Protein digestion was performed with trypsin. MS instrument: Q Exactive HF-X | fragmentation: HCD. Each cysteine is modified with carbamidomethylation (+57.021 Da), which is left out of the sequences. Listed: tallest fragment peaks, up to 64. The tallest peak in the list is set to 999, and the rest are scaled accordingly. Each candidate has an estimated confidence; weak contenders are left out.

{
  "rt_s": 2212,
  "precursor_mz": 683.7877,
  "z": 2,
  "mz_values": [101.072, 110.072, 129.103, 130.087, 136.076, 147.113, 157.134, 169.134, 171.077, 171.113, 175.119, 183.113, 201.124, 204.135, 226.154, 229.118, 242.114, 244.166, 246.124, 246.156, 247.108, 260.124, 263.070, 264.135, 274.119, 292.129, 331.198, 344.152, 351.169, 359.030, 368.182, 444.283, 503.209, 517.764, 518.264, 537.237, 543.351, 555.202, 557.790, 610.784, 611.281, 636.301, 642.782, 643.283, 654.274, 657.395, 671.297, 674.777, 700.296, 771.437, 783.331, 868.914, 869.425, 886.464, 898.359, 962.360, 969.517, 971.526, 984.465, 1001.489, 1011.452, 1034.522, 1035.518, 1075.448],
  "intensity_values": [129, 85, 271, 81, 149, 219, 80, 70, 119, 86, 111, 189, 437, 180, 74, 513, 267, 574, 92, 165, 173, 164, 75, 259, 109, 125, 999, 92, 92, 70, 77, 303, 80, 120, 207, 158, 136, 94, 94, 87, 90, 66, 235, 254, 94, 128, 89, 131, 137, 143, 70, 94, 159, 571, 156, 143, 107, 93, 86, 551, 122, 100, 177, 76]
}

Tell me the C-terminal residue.
Residue: lysine (K).

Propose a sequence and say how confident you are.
{"QYIDM[Oxidation]YGEM[Oxidation]GK": "99%"}

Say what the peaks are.
129.103 = y1-H2O, 264.135 = a2, 147.113 = y1, 204.135 = y2, 537.237 = y5, 898.359 = y8-CH4SO, 136.076 = immonium Y, 962.360 = y8, 700.296 = y6, 674.777 = p-H2O++, 101.072 = a1, 292.129 = b2, 1011.452 = y9-CH4SO, 274.119 = b2-H2O, 351.169 = y3, 130.087 = y1-NH3, 503.209 = b4-NH3, 1075.448 = y9, 783.331 = y7-CH4SO, 636.301 = y6-CH4SO

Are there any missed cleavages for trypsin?
None.

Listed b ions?
b2.